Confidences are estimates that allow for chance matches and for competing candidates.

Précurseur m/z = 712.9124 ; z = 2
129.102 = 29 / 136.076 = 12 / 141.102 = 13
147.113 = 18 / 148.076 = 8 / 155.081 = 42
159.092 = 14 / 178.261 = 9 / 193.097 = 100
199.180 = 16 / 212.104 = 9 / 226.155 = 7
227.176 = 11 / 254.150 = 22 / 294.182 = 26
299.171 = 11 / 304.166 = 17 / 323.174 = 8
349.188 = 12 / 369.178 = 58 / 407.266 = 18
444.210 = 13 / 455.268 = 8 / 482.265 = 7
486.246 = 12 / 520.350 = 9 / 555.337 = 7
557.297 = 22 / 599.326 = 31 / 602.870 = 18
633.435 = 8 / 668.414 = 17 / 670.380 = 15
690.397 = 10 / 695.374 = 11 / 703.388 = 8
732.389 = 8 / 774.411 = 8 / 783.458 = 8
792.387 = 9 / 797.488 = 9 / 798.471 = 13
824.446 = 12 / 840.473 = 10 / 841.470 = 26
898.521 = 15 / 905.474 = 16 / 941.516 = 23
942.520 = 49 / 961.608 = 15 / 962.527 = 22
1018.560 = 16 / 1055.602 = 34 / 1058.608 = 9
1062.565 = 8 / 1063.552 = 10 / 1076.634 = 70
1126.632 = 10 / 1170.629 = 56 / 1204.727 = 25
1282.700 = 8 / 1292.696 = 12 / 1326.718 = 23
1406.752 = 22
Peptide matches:
#1 (cam)-YKDTNLLILFK: 80%
Peak annotations:
193.097 → a1
1076.634 → y9
129.102 → y1-H2O
294.182 → y2
1204.727 → y10
407.266 → y3
602.870 → y10²⁺
147.113 → y1
1018.560 → b8
905.474 → b7
961.608 → y8
444.210 → internal DTNL
136.076 → Y immonium
349.188 → b2
520.350 → y4
792.387 → b6
633.435 → y5

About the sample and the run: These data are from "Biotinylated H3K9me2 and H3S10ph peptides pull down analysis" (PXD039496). The sample comes from Mus musculus. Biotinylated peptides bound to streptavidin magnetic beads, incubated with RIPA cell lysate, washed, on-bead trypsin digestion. Sample conditions: strain: EGFP-SSC cell line; material: spermatogonial stem cell lysate; treatment: H3S10ph peptide bait; time: 48 h differentiation co-culture; extract: biotin-streptavidin peptide pull-down, on-bead digest. Proteins were subjected to digestion with trypsin. What were the spectra measured on? Orbitrap Fusion Lumos. Peaks come from MaxQuant's processed lists, in which most multiply charged fragments are given as 1+.